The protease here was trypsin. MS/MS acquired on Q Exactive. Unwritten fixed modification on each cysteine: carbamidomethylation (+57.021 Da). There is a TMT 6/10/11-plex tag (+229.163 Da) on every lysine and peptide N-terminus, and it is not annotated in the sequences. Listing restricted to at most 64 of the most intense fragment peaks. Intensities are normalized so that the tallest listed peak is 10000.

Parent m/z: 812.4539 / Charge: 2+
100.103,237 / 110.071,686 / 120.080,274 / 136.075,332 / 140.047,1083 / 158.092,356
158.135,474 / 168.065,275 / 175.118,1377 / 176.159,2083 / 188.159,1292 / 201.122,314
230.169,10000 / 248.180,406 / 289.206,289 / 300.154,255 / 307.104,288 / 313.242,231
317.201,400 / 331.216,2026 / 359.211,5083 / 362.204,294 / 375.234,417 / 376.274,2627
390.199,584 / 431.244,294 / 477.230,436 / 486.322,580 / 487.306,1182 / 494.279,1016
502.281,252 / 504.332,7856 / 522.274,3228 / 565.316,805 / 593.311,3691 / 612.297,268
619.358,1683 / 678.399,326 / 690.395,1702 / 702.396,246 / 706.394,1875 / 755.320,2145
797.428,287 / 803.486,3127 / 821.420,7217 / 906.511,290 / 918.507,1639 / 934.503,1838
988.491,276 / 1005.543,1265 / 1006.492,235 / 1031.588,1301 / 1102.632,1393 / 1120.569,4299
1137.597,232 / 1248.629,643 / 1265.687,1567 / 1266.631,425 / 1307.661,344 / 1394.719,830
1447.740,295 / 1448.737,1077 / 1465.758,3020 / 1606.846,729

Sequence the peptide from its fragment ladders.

Precursor record: m/z 812.4539 | charge 2+ | neutral mass 1622.893 Da.

Here is the y series, read from the C-terminus and starting from water plus a proton (19.018):
y1 376.274: +357.256 = K(+229.16)
y2 504.332: +128.058 = Q
y3 619.358: +115.026 = D
y4 690.395: +71.037 = A
y5 803.486: +113.091 = L/I
y6 918.507: +115.021 = D
y7 1031.588: +113.081 = L/I
y8 1102.632: +71.044 = A
y9 1265.687: +163.055 = Y
Step from the final y ion to the whole peptide (MH+): 358.21 = E with the terminal +229.16

b series, read from the N-terminus, starting from a proton (1.007):
b1 359.211: +358.204 = E with the terminal +229.16
b2 522.274: +163.063 = Y
b3 593.311: +71.037 = A
b4 706.394: +113.083 = L/I
b5 821.420: +115.026 = D
b6 934.503: +113.083 = L/I
b7 1005.543: +71.040 = A
b8 1120.569: +115.026 = D
b9 1248.629: +128.060 = Q
Delta mass, final b ion to full peptide (MH+ minus water): 357.26 = K(+229.16)

The match is the peptide EYALDLADQK. Its calculated mass is 1622.892 Da. These steps cannot tell L from I.

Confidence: 0.99
Explained peaks:
230.169  tag ion
504.332  y2+
821.420  b5+
359.211  b1+
1120.569  b8+
593.311  b3+
522.274  b2+
803.486  y5+
376.274  y1+
331.216  a1+
706.394  b4+
934.503  b6+
690.395  y4+
619.358  y3+
918.507  y6+
1265.687  y9+
1102.632  y8+
1031.588  y7+
1005.543  b7+
487.306  y2-NH3+
494.279  a2+
565.316  a3+
1248.629  b9+
486.322  y2-H2O+
136.075  imm. Y
678.399  a4+
906.511  a6+
300.154  internal-ALD